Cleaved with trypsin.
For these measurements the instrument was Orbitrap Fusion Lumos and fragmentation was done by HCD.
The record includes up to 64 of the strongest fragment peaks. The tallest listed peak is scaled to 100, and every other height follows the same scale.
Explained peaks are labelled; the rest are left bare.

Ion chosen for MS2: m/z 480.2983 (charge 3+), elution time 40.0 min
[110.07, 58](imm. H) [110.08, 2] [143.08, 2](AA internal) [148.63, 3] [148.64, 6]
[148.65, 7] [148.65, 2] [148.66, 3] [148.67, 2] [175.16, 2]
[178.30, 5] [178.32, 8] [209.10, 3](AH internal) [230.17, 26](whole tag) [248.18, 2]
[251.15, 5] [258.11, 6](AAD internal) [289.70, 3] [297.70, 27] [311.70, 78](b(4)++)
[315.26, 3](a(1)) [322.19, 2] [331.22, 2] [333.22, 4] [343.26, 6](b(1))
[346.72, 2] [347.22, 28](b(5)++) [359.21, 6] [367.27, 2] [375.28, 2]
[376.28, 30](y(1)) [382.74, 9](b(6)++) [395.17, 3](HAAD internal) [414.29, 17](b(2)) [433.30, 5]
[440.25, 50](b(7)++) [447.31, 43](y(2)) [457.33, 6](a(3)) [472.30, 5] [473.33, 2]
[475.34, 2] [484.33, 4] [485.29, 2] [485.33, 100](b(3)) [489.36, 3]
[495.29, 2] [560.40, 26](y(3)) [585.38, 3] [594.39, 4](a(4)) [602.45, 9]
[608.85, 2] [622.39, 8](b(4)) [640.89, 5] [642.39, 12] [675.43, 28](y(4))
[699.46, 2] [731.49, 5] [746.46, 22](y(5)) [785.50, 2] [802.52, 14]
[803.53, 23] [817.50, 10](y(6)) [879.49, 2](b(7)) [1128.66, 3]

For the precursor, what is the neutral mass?
1437.873 Da [(m/z − 1.00728) × 3].

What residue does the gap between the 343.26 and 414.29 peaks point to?
A residue mass of 71.04, that of alanine (A), matches the observed gap of 71.03.

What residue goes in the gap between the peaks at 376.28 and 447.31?
Gap 71.03: alanine (A), residue mass 71.04.

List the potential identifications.
(tmt)-IAAHAADLAK(tmt)
Confidence in the match: 0.99